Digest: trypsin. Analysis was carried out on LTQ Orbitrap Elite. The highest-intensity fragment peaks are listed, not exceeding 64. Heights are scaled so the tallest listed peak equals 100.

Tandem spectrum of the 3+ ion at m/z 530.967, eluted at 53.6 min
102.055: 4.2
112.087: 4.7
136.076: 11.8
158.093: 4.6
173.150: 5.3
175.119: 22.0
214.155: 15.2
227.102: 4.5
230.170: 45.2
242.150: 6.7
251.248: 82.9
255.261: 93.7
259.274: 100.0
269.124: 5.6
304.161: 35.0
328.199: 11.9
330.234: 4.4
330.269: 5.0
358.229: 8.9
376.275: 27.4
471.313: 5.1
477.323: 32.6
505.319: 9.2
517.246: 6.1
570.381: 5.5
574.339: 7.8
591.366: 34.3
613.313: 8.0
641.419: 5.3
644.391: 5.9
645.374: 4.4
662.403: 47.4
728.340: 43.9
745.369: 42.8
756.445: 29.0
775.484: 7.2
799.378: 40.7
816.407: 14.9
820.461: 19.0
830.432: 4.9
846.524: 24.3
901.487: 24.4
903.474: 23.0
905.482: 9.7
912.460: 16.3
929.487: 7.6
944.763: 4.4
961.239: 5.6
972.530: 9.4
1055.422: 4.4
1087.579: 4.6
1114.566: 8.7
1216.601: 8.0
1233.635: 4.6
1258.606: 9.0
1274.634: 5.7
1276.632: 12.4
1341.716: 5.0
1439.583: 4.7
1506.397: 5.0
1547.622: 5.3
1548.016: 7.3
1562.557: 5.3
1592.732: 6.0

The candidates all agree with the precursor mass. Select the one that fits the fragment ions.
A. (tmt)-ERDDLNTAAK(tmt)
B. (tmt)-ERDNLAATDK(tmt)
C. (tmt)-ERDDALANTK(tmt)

Answer: C ((tmt)-ERDDALANTK(tmt)).

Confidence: 0.98
Peak annotations:
m/z 102.055: Imm-E
m/z 112.087: Imm-R-NH3
m/z 230.170: tag ion
m/z 376.275: y1
m/z 477.323: y2
m/z 574.339: y3-NH3
m/z 591.366: y3
m/z 613.313: b3-NH3
m/z 644.391: y4-H2O
m/z 645.374: y4-NH3
m/z 662.403: y4
m/z 728.340: b4-NH3
m/z 745.369: b4
m/z 775.484: y5
m/z 799.378: b5-NH3
m/z 816.407: b5
m/z 846.524: y6
m/z 912.460: b6-NH3
m/z 929.487: b6
m/z 1114.566: b8